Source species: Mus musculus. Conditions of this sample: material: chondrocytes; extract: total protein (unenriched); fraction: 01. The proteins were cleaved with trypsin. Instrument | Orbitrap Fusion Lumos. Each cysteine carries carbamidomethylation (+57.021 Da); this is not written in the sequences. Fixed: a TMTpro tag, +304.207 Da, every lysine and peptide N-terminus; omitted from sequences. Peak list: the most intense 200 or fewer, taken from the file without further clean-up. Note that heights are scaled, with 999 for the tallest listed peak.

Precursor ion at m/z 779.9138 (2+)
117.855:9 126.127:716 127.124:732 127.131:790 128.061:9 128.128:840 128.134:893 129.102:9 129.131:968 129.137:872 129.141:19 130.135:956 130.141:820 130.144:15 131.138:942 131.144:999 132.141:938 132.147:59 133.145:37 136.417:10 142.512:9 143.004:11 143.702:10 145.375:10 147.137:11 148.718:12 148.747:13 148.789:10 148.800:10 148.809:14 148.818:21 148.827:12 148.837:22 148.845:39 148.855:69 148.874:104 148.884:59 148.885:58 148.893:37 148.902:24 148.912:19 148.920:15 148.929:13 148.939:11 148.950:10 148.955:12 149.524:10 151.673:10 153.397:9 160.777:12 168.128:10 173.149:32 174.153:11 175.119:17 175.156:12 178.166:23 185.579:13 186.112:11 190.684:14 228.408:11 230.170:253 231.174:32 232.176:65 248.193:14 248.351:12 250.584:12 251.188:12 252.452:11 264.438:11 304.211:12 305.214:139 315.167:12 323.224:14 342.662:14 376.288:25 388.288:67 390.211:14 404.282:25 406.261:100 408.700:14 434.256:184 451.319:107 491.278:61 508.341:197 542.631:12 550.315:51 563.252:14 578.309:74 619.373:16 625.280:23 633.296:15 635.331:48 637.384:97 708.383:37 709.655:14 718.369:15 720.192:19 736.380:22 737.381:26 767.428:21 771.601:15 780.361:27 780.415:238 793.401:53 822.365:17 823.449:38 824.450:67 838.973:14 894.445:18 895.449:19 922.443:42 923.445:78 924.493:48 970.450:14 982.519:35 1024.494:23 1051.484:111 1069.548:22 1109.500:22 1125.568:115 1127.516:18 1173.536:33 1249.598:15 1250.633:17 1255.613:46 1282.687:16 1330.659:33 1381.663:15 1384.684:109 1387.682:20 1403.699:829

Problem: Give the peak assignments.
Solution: y1+ at 451.319, y2+ at 508.341, y3+ at 637.384, y5+ at 823.449, y6+ at 924.493, y9+ at 1125.568, b1+ at 434.256, b2+ at 491.278, b3+ at 578.309, b4+ at 635.331, b5+ at 736.380, b6+ at 793.401, b7+ at 922.443, b8+ at 1051.484, y3-H2O+ at 619.373, b5-H2O+ at 718.369, a1+ at 406.261, a3+ at 550.315, a5+ at 708.383, a7+ at 894.445, tag ion at 305.214, tag reporter at 126.127, tag reporter at 127.124, tag reporter at 127.131, tag reporter at 128.128, tag reporter at 128.134, tag reporter at 129.131, tag reporter at 129.137, tag reporter at 129.141, tag reporter at 130.135, tag reporter at 130.141, tag reporter at 130.144, tag reporter at 131.138, tag reporter at 131.144, tag reporter at 132.141, tag reporter at 132.147, tag reporter at 133.145, a7+ isotope at 895.449

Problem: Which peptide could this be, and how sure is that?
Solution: EGSGTGEEGK (confidence 0.99)

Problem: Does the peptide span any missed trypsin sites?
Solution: It has none.

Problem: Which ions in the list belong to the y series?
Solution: y1, y2, y3, y5, y6 and y9.

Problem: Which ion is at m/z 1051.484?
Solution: mz=1051.484; ion=b8+; description=the first 8 residues (EGSGTGEE), charge 1+